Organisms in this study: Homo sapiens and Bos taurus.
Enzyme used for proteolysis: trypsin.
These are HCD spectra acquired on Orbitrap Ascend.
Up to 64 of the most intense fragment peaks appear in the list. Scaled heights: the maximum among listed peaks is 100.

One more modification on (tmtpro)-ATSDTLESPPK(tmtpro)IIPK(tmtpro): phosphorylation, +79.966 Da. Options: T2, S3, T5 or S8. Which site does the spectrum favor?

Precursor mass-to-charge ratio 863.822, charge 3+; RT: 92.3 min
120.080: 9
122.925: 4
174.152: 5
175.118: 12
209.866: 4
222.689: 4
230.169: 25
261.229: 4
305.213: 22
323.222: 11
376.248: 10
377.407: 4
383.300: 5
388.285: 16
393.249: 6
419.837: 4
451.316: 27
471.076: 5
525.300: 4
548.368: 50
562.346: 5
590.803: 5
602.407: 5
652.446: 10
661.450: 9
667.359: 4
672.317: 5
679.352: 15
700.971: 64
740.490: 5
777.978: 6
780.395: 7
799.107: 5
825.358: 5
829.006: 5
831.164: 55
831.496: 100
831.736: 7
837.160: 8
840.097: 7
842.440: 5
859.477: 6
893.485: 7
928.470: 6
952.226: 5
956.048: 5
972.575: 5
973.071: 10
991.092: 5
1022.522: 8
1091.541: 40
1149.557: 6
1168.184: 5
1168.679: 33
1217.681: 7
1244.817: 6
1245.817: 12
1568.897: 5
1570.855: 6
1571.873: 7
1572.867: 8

The modification must be on S8, not on T5, to fit b5+ at 780.395, b6+ at 893.485 and b7+ at 1022.522. Putting the modification on S8 matches b4+ at 679.352, b5+ at 780.395 and b7+ at 1022.522; putting it on S3 does not. The ions b4+ at 679.352, b5+ at 780.395 and b7+ at 1022.522 fit S8 and not T2. The modified residue is S8: (tmtpro)-ATSDTLES(ph)PPK(tmtpro)IIPK(tmtpro).

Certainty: secure
Interpreted peaks: {"831.50": "precursor-H3PO4+++ 13C", "700.97": "y7++", "831.16": "precursor-H3PO4+++", "548.37": "y2+", "1091.54": "b8-H3PO4+", "451.32": "y1+", "305.21": "cleaved tag", "679.35": "b4+", "376.25": "b1+", "652.45": "y6++", "661.45": "y3+", "1022.52": "b7+", "780.40": "b5+", "893.49": "b6+", "859.48": "b11-H3PO4++", "956.05": "y11++", "740.49": "internal PPK(tmtpro)I"}